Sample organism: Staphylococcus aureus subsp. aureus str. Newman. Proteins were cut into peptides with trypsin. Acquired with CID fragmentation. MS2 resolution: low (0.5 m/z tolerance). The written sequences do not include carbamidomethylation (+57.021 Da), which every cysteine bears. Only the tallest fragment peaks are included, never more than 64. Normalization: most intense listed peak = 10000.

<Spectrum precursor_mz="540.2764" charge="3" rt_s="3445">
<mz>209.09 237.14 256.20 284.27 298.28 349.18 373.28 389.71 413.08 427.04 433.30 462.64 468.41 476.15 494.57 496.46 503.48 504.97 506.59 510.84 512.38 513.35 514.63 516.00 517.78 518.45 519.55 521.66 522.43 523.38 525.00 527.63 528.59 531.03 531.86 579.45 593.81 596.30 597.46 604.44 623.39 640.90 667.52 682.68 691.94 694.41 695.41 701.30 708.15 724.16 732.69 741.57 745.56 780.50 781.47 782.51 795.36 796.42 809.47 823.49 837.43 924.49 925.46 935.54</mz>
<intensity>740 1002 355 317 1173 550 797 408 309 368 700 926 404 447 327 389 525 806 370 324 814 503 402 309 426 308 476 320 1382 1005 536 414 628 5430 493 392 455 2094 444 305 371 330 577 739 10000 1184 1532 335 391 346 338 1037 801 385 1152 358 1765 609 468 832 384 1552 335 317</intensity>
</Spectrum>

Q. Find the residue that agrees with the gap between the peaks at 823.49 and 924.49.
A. The two peaks differ by 101.00; this matches threonine (T), residue mass 101.05.

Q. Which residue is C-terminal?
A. Lysine, written K.

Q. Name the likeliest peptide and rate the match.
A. HVPVYVTEDMVGHK[Label:13C(6)15N(2)]
Probability: 99%
Runners-up: -

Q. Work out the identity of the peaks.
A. 237.14 is b2, 349.18 is y3, 433.30 is b4, 462.64 is y8++, 512.38 is y9++, 593.81 is y10++, 596.30 is b5, 597.46 is b5 M+1, 691.94 is y12++, 694.41 is y6, 695.41 is b6, 741.57 is y13++, 823.49 is y7, 924.49 is y8

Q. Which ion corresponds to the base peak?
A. m/z 691.94 is y12++: the last 12 residues (PVYVTEDMVGHK), charge 2+.

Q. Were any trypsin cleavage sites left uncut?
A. No site was missed.